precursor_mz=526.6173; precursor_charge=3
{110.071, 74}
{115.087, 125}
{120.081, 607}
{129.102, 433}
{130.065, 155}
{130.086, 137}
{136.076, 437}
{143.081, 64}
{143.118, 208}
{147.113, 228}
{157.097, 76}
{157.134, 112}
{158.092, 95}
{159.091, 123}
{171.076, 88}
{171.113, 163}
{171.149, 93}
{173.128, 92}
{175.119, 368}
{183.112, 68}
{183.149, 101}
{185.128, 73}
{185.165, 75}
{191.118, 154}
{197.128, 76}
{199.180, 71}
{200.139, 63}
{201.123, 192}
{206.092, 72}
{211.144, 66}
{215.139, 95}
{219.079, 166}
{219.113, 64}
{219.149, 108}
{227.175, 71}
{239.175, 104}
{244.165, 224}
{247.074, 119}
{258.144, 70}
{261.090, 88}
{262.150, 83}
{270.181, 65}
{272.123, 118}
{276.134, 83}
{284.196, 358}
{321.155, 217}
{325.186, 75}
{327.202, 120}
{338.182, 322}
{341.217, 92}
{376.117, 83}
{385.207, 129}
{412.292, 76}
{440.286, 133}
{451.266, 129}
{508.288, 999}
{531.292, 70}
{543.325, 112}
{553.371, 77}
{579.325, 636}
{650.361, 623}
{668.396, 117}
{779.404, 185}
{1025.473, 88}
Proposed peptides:
#1 LGILGVDMEAAGIYR (prob. 99%)
Mods: none
Calculated mass: 1576.8283 Da
Precursor mass error: +1.1 ppm
Explained intensity: 62%
Bond coverage: 11 of 14
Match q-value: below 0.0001
From protein: Purine nucleoside phosphorylase DeoD-type (deoD, B6ER81)
Protein positions: 174-188
Neutral mass: 1576.830 Da
Order not shown by the fragments: L1-G2, L4-V6
Ions assigned:
115.09	int AA-CO
129.10	int GV-CO
136.08	imm(Y)
143.08	int AA
143.12	a2
157.10	int GV
158.09	y1-NH3
171.11	b2
175.12	y1
199.18	int IL-CO
219.08	int DM-CO
227.18	int IL
247.07	int DM
261.09	int ME
270.18	int LGV
272.12	int GVD
284.20	b3
321.16	y2-NH3
338.18	y2
341.22	int GILG
376.12	int DME
385.21	int LGVD
451.27	y3
508.29	y4
553.37	b6
579.33	y5
650.36	y6
668.40	b7
779.40	y7
1025.47	y9

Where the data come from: The sample under study is from Aliivibrio salmonicida LFI1238. Cleavage enzyme: trypsin. Spectra were acquired by HCD fragmentation; the instrument was Q Exactive.